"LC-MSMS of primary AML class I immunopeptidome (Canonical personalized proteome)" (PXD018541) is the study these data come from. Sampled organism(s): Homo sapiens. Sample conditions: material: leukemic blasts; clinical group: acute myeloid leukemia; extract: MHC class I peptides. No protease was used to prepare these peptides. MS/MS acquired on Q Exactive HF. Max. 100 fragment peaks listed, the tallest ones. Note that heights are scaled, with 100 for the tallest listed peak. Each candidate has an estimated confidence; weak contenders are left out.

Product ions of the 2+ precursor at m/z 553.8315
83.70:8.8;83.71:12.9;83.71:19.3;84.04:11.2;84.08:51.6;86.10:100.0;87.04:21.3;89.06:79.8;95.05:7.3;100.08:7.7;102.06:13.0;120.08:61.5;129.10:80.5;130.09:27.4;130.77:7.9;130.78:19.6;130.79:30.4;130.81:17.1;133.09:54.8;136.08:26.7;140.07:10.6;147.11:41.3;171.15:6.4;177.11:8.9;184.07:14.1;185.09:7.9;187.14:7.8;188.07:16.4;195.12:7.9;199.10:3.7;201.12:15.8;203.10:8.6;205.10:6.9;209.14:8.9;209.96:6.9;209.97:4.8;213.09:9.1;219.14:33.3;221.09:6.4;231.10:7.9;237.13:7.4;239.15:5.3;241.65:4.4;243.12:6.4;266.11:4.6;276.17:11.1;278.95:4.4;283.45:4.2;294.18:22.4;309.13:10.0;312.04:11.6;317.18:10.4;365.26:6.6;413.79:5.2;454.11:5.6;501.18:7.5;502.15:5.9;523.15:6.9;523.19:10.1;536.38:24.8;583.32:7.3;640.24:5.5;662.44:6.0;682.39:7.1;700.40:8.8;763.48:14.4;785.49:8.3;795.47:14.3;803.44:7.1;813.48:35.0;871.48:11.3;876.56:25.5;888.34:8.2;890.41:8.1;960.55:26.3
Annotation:
y1	147.11
y2	294.18
y6	763.48
y7	876.56
b2	231.10
b6	700.40
b7	813.48
b8	960.55
y1-H2O	129.10
y1-NH3	130.09
y2-H2O	276.17
b2-H2O	213.09
b5-H2O	583.32
b6-H2O	682.39
b7-H2O	795.47
a1	102.06
a2	203.10
a7	785.49
Imm-E-H2O	84.04
Imm-K-NH3	84.08
Imm-L/I	86.10
Imm-F	120.08
Best candidate: ETLTRVLFK
Estimated probability: 99%
Competing matches: none
Mods: none
Theoretical neutral mass: 1105.6495 Da
Precursor mass error: -1.0 ppm
Explained intensity: 47%
Bond coverage: 5 of 8
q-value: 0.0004
Neutral mass: 1105.648 Da